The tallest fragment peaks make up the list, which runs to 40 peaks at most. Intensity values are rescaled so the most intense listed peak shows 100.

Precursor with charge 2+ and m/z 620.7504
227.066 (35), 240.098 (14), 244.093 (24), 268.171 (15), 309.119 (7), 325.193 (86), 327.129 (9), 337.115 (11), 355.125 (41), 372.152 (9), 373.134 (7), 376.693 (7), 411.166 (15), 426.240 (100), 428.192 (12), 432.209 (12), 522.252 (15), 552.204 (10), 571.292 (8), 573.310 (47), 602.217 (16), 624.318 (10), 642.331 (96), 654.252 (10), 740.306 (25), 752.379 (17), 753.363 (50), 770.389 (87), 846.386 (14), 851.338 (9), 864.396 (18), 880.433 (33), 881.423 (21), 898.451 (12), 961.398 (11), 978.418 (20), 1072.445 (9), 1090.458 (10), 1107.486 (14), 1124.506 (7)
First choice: EDQQS(+79.97)FTGSR(+6.02)
Estimated confidence: high
Chemical formula: C40[13C]6H72N15O23P; Theoretical neutral mass: 1239.4864 Da; Share of listed intensity explained: 63%; Backbone bonds with an ion: 6 of 9; Protein: Linker for activation of T-cells family member 2 (LAT2, Q9GZY6); Taxon: Homo sapiens; Observed mass: 1239.486 Da; Order taken from the database: E1-Q3, S9-R10
Peak identities: 426.240 = y4 | 642.331 = y6-H3PO4 | 770.389 = y7-H3PO4 | 325.193 = y3 | 573.310 = y5 | 355.125 = b3-H2O | 227.066 = b2-H2O | 740.306 = y6 | 244.093 = int. DQ | 978.418 = y8-H2O | 268.171 = y2 | 898.451 = y8-H3PO4 | 851.338 = y7-NH3 | 372.152 = int. DQQ | 373.134 = b3

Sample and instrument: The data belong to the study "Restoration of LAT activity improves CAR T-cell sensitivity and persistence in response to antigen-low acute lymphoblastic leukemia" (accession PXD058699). The origin of the sample is Homo sapiens. Proteins were proteolysed with trypsin. Acquired on Q Exactive HF-X. Note that fragments of known charge are reported as if singly charged.